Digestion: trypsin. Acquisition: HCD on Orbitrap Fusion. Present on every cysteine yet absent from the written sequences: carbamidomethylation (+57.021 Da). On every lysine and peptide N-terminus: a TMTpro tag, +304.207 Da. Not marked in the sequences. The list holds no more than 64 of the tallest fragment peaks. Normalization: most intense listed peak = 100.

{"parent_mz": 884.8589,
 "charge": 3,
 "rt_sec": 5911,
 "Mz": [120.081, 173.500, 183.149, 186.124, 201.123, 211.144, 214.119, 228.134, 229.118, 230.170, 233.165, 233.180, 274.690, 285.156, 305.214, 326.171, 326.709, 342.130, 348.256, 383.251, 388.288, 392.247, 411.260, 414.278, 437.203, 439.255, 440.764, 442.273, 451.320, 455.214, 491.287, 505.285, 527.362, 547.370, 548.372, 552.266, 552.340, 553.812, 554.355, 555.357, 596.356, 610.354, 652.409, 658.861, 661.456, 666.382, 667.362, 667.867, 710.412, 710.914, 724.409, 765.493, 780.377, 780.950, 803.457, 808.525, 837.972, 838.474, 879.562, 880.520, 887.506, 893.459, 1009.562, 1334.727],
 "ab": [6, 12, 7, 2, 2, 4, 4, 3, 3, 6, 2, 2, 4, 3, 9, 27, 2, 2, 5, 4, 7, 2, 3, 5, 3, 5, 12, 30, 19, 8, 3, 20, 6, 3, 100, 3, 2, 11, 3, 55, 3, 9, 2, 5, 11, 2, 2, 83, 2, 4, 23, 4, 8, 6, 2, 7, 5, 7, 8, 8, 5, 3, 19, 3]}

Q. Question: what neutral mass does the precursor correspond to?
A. Evaluating 3 × (m/z − 1.00728) gives 2651.555 Da.

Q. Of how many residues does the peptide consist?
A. A total of 18 residues.

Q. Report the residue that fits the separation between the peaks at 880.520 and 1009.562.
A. Spacing 129.042 -> glutamate (E), residue mass 129.043.

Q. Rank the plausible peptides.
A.
1) HIPLDEPIDLLNVAFLPK (confidence 99%)

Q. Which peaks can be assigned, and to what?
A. y1 +K = 451.320, y2 +P = 548.372, y2++ = 274.690, y3 +L = 661.456, y4 +F = 808.525, y5 +A = 879.562, b1 +H = 442.273, b2 +I = 555.357, b3 +P = 652.409, b3++ = 326.709, b4 +L = 765.493, b4++ = 383.251, b5 +D = 880.520, b5++ = 440.764, b6 +E = 1009.562, b6++ = 505.285, b7++ +P = 553.812, b8++ +I = 610.354, b9 +D = 1334.727, b9++ = 667.867, b10++ +L = 724.409, b11++ +L = 780.950, b12++ +N = 837.972, b13++ +V = 887.506, b9-H2O++ = 658.861, a1 = 414.278, a2 = 527.362, int IP-CO = 183.149, int NV-CO = 186.124, int LD-CO = 201.123, int IP = 211.144, int NV = 214.119, int LN = 228.134, int LD = 229.118, int NVA = 285.156, int PLD = 326.171, int DEP = 342.130, int IPLD = 439.255, int PLDE = 455.214, int PLDEP = 552.266, int PIDLL = 552.340, int PIDLLN = 666.382, imm. F = 120.081, whole tag = 305.214, b12++ 13C = 838.474

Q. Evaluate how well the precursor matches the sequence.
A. We calculate m/z 884.8589, so the error is 0.0 ppm.

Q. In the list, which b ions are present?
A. b1, b2, b3, b4, b5, b6, b7, b8, b9, b10, b11, b12 and b13.

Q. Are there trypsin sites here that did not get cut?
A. No.